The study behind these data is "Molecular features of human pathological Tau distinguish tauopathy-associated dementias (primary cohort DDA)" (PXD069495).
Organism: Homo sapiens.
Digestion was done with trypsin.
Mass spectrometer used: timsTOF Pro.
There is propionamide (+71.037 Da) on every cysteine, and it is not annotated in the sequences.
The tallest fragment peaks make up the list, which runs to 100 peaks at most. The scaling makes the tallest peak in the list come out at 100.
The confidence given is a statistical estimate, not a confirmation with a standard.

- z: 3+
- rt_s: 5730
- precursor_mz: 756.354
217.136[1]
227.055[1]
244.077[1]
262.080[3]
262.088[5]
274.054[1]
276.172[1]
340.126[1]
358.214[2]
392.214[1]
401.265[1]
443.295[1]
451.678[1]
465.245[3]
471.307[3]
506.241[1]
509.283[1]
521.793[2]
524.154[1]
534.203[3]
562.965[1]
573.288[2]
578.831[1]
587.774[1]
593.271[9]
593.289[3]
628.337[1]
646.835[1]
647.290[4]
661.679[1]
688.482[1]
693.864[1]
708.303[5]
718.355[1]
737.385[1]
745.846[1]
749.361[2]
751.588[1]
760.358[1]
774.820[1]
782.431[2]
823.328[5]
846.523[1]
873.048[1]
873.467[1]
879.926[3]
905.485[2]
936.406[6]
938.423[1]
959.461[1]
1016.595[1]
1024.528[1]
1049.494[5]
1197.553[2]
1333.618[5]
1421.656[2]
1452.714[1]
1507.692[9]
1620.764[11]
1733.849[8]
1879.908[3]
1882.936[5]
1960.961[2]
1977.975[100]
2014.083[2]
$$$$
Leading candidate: DCPFLISSHFLLDDGMETR
Chance of being right: 99%
Modified residues: only the fixed ones; Formula: C99H151N25O32S2; Theoretical neutral mass: 2266.0398 Da; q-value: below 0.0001; Taxon: Homo sapiens; Observed mass: 2266.040 Da
Peak assignments: 262.09 [a2], 358.21 [PFL internal], 534.20 [b4], 593.27 [y5], 647.29 [b5], 708.30 [y6], 745.85 [y13-NH3++], 760.36 [b6], 823.33 [y7], 936.41 [y8], 1049.49 [y9], 1333.62 [y11], 1507.69 [y13], 1620.76 [y14], 1733.85 [y15], 1960.96 [y17-NH3], 1977.98 [y17]